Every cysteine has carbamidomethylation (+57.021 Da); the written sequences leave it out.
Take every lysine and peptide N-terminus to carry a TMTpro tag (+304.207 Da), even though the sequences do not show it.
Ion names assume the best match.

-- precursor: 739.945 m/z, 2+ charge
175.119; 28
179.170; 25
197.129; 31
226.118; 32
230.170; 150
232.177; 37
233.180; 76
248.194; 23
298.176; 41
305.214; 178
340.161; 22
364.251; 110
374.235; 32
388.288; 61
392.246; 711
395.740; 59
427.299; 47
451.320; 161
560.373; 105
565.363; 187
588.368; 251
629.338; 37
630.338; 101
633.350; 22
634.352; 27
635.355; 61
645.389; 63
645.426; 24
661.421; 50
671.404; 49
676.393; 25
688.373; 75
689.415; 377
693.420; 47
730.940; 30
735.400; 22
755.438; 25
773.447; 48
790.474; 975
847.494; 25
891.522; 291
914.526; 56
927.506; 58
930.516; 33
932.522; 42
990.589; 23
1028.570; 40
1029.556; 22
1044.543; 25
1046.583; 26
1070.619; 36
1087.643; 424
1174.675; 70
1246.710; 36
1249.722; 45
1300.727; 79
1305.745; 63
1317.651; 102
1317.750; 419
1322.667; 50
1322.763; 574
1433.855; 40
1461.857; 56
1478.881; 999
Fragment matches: {"197.129": "internal-PV", "226.118": "internal-PQ", "298.176": "internal-PVT", "305.214": "intact tag", "340.161": "internal-PQN", "364.251": "a_1", "392.246": "b_1", "395.740": "y_4++", "451.320": "y_1", "560.373": "a_3", "565.363": "y_2", "588.368": "b_3", "661.421": "a_4", "671.404": "b_4-H2O", "676.393": "y_3-NH3", "689.415": "b_4", "693.420": "y_3", "730.940": "prec-H2O++", "773.447": "y_4-NH3", "790.474": "y_4", "891.522": "y_5", "914.526": "b_6", "990.589": "y_6", "1028.570": "b_7", "1070.619": "y_7-NH3", "1087.643": "y_7", "1478.881": "prec"}
Top hit: SPVTPQNK
Confidence: almost certain
Competing matches: none
Modified residues: only the fixed ones
Explained intensity: 66%
Bond coverage: 7 of 7
Stretches of unproven order: none

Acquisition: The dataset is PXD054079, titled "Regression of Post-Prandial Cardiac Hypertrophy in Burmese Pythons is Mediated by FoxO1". Sample organism: Python bivittatus. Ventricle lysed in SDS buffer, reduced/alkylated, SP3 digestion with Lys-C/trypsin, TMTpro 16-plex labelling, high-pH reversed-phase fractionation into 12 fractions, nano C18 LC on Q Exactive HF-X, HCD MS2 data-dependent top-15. The sample: material: heart ventricle tissue; mixed: pooled feeding timepoints (TMT multiplex). Digestion protease: trypsin. Instrument: Q Exactive HF-X. Fragments with a clear isotope pattern were recalculated as singly charged ions.